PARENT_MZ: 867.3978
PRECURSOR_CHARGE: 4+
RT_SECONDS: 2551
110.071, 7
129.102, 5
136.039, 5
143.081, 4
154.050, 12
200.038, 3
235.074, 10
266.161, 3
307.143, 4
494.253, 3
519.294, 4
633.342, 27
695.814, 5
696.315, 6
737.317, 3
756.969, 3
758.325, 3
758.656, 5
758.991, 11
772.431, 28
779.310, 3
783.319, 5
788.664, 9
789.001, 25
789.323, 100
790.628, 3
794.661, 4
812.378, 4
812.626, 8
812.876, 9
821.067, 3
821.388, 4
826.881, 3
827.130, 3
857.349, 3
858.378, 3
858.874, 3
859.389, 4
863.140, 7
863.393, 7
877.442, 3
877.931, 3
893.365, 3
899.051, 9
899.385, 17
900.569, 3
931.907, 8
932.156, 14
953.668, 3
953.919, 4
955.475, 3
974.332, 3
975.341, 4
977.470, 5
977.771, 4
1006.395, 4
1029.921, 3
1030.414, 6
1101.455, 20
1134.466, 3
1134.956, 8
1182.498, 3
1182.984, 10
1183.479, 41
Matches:
* YGPGYHDTDYGHGHGVGGTTGDPMHKPATAGTRV (tentative, 60%)
Neutral mass: 3465.562 Da
What each peak is: 110.071 [immonium H], 494.253 [internal PMHK], 519.294 [y10++], 633.342 [y12++], 772.431 [y8], 779.310 [b14++], 812.378 [y32++++], 812.626 [y32++++ isotope], 812.876 [y32++++ 2nd isotope], 821.067 [y25+++], 857.349 [b16++], 863.140 [p-NH3++++], 863.393 [p-NH3++++ isotope], 877.442 [y18++], 899.051 [b26+++], 899.385 [b26+++ isotope], 955.475 [y20++], 1006.395 [b9], 1101.455 [b22++]

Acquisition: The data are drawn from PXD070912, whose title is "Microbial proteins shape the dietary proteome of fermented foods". Enzymatic digestion was performed using trypsin. MS instrument: Orbitrap Exploris 480 | fragmentation: HCD.